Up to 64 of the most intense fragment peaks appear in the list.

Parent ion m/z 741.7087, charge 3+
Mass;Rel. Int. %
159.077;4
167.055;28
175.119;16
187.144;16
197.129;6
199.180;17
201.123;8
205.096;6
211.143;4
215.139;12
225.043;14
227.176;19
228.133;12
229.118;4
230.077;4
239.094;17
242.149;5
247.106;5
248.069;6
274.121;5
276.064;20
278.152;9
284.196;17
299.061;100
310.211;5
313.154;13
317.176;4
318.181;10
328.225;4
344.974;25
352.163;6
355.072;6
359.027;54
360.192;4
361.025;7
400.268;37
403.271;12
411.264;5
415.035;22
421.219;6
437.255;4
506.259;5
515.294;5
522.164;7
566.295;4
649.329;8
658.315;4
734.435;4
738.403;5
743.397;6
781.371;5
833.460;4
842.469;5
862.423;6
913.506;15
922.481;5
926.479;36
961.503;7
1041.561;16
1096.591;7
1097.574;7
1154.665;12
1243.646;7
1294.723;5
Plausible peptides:
* DC[Carbamidomethyl]YTILTLFGLPSHVIDMK | 90%
Elemental formula: C101H159N23O29S2 | Calculated monoisotopic mass: 2222.1115 Da | Matched intensity: 14% | Bond coverage: 7 of 18 | From protein: C2H2-type domain-containing protein (A0A5K4F0M7) | Species: Schistosoma mansoni
Assignments: 248.069 = a2, 276.064 = b2, 278.152 = y2, 506.259 = y4, 522.164 = b4-H2O, 833.460 = y15-H2O^2, 842.469 = y15^2, 926.479 = y8, 1096.591 = y10, 1243.646 = y11

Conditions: Source organism: Schistosoma mansoni. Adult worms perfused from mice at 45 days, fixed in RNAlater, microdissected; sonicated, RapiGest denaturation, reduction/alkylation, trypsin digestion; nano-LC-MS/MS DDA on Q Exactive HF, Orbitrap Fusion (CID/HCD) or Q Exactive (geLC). Conditions of this sample: material: male head; time: adult, 45 days after mouse infection; sex: male. Digestion was done with trypsin.